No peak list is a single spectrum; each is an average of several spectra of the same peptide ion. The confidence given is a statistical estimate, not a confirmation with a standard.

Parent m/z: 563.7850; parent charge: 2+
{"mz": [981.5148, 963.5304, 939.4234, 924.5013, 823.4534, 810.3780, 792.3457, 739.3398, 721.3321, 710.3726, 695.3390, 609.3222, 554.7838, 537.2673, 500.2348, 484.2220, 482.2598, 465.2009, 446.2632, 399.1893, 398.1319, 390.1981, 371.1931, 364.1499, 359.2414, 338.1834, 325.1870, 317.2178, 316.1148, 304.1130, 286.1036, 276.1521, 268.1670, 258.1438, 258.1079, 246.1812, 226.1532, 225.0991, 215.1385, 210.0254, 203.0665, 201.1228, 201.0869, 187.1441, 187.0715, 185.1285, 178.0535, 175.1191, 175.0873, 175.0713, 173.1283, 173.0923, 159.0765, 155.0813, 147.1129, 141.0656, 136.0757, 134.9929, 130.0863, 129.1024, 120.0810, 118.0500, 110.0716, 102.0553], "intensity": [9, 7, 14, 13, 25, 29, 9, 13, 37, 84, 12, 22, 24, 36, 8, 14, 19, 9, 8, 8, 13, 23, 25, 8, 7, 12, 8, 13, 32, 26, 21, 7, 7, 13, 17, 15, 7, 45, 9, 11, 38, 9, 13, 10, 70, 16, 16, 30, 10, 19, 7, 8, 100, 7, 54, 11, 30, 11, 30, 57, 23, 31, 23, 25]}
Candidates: {"[Carboxymethyl]-SGTLTYEAVK": "high, 99%"}
PTMs: carboxymethylation on the N-terminus
Chemical formula: C49H79N11O19
Calculated monoisotopic mass: 1125.5554 Da
Explained intensity: 44%
Bonds covered: 9 of 9
From protein: Succinate--CoA ligase [ADP-forming] subunit alpha (sucD, P0AGE9)
Order not shown by the fragments: none
Fragment annotation:
102.06  imm E
118.05  a1
129.10  y1-H2O
130.09  y1-NH3
136.08  imm Y
147.11  y1
175.07  a2
203.07  b2
246.18  y2
286.10  b3-H2O
304.11  b3
317.22  y3
364.15  internal YEA
399.19  b4-H2O
446.26  y4
465.20  internal TYEA
482.26  y9-H2O(2+)
500.23  b5-H2O
554.78  parent-H2O(2+)
609.32  y5
710.37  y6
792.35  b7-H2O
823.45  y7
924.50  y8
981.51  y9

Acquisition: The sample analysed here came from Escherichia coli. Precursor fragmentation: HCD.